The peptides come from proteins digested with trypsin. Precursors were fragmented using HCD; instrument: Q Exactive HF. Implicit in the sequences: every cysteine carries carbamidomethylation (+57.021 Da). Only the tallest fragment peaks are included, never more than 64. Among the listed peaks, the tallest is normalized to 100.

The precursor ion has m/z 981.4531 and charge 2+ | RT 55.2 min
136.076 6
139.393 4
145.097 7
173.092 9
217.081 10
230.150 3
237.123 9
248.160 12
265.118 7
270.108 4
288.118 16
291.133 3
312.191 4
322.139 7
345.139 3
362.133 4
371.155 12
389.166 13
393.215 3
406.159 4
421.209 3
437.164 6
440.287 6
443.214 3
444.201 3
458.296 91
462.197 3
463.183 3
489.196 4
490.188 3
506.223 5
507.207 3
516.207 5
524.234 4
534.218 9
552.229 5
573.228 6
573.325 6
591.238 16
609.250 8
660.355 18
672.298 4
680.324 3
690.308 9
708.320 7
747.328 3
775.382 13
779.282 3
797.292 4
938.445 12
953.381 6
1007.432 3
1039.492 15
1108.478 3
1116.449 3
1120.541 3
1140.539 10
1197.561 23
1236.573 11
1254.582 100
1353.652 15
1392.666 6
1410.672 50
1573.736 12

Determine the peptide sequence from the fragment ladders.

The neutral mass calculated from the precursor m/z 981.4531 and charge 2+ is 1960.892 Da.

The y series is read from the C-terminus and starts from water plus a proton (19.018):
y2 248.160: +229.142 = a mass that would fit K + T
y4 458.296: +210.136 = a mass that would fit L/I + P
y5 573.325: +115.029 = D
y6 660.355: +87.030 = S
y7 775.382: +115.027 = D
y8 938.445: +163.063 = Y
y9 1039.492: +101.047 = T
y10 1140.539: +101.047 = T
y11 1197.561: +57.022 = G
y12 1254.582: +57.021 = G
y13 1353.652: +99.070 = V
y14 1410.672: +57.020 = G
y15 1573.736: +163.064 = Y
The last y ion falls 388.16 short of MH+, which corresponds to a gap, left open

Reading the b ions from the N-terminus, with a proton (1.007) as the start:
b2 173.092: +172.085 = a mass that would fit A + T
b3 288.118: +115.026 = D
b4 389.166: +101.048 = T
b5 552.229: +163.063 = Y
b6 609.250: +57.021 = G
b7 708.320: +99.070 = V

From these steps alone: (172.085 Da)DTYGVGGTTYDSD(210.136 Da)(229.142 Da).

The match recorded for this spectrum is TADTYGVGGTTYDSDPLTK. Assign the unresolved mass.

172.085 Da is TA, whose residues add up to 172.085.
210.136 Da is PL, whose residues add up to 210.137.
229.142 Da is TK, whose residues add up to 229.143.
The peptide's calculated mass is 1960.890 Da.

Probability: 0.99
Marked peaks: 136.076 is immonium Y, 145.097 is a2, 173.092 is b2, 217.081 is internal DT, 230.150 is y2-H2O, 237.123 is internal TY-CO, 248.160 is y2, 265.118 is internal TY, 270.108 is b3-H2O, 288.118 is b3, 312.191 is internal PLT, 322.139 is internal TYG, 371.155 is b4-H2O, 389.166 is b4, 421.209 is internal TYGV, 437.164 is internal DTYG, 440.287 is y4-H2O, 458.296 is y4, 524.234 is a5, 534.218 is b5-H2O, 552.229 is b5, 573.325 is y5, 591.238 is b6-H2O, 609.250 is b6, 660.355 is y6, 680.324 is a7, 690.308 is b7-H2O, 708.320 is b7, 747.328 is b8-H2O, 775.382 is y7, 938.445 is y8, 1039.492 is y9, 1140.539 is y10, 1197.561 is y11, 1236.573 is y12-H2O, 1254.582 is y12, 1353.652 is y13, 1392.666 is y14-H2O, 1410.672 is y14, 1573.736 is y15